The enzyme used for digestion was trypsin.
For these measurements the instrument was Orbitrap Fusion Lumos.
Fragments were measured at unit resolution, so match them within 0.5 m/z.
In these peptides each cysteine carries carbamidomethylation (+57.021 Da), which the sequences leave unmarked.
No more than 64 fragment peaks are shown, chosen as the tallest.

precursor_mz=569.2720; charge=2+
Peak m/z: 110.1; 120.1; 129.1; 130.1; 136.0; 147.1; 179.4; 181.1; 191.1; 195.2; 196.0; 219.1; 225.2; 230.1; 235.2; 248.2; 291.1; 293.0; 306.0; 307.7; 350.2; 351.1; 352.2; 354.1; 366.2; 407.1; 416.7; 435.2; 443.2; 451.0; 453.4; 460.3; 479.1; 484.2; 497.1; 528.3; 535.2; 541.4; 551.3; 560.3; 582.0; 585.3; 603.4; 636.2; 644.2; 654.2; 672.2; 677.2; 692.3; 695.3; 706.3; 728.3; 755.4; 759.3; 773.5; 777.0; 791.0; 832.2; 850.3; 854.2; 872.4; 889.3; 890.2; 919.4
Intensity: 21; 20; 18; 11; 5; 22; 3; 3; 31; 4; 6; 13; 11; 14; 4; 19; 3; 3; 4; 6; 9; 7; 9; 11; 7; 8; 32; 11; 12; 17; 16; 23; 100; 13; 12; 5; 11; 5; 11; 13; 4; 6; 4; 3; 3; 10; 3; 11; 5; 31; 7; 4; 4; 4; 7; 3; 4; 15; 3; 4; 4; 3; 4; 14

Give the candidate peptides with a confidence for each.
AFSHCSSLTK
Certainty: 0.99
Also possible: none

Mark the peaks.
110.1 = imm(H) | 120.1 = imm(F) | 129.1 = y1-H2O+ | 147.1 = y1+ | 191.1 = a2+ | 219.1 = b2+ | 230.1 = y2-H2O+ | 248.2 = y2+ | 306.0 = b3+ | 416.7 = y7++ | 443.2 = b4+ | 460.3 = y8++ | 535.2 = y5+ | 560.3 = parent-H2O++ | 585.3 = b5-H2O+ | 672.2 = b6-H2O+ | 695.3 = y6+ | 759.3 = b7-H2O+ | 832.2 = y7+ | 872.4 = b8-H2O+ | 890.2 = b8+ | 919.4 = y8+

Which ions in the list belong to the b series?
b2, b3, b4 and b8.

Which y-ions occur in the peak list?
y1, y2, y5, y6, y7 and y8.

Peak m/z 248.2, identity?
m/z 248.2 is due to y2+, that is, the last 2 residues (TK), charge 1+.